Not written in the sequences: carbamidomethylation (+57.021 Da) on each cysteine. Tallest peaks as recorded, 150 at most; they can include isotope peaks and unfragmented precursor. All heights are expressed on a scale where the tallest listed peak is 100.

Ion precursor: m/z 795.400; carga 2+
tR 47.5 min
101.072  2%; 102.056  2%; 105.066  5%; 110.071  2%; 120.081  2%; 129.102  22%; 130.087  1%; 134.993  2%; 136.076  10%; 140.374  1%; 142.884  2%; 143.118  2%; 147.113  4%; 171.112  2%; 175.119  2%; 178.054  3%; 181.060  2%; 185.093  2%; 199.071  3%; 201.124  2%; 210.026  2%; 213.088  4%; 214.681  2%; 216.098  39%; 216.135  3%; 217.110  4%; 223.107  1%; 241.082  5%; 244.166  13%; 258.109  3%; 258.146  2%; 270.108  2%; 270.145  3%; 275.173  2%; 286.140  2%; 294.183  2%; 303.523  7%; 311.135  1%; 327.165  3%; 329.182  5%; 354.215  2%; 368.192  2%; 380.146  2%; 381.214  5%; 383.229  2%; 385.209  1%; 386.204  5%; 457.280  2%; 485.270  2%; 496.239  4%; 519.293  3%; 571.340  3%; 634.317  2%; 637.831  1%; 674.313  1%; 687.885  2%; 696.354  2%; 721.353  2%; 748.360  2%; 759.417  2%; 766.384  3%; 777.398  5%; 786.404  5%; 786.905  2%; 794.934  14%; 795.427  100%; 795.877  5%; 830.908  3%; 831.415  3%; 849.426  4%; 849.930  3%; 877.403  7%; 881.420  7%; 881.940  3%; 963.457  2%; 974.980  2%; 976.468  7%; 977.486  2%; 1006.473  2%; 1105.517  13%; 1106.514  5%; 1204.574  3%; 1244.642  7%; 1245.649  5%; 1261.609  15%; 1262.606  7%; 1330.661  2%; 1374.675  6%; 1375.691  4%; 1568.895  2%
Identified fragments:
216.098	b2
129.102	y1-H2O
1261.609	y11
1105.517	y9
244.166	y2
877.403	y7
976.468	y8
1262.606	y11 iso1
1374.675	y12
329.182	b3
386.204	b4
1106.514	y9 iso1
147.113	y1
199.071	b2-NH3
1204.574	y10
519.293	y4
143.118	internal IG-CO
748.360	y6
368.192	b4-H2O
286.140	internal GVE
120.081	imm(F)
696.354	b7-NH3
485.270	b5
102.056	imm(E)
101.072	imm(Q)
634.317	y5
354.215	y3-H2O
171.112	internal IG
385.209	internal GVEV
130.087	y1-NH3
Likeliest peptide: SQIGVEVENDFQPK (probable)
Modifications: none
Chemical formula: C69H108N18O25
Monoisotopic mass: 1588.7733 Da
Matched intensity: 39%
Cleavages seen: 11 of 13
From protein: DNA topoisomerase 1 (topA, A0ABT6THC6)
Position in protein: 40-53
Neutral mass: 1588.785 Da
Residues whose order the peaks leave open: S1-Q2, F11-Q12

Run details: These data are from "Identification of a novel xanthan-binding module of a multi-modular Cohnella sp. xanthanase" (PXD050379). The material is from Cohnella sp. Sample details: strain: 56 VKM B-36720; genome: JAZDQE000000000; material: culture supernatant (secretome); extract: in-gel tryptic digest. The proteins had been digested by trypsin. Spectra from Q Exactive HF, fragmentation method HCD.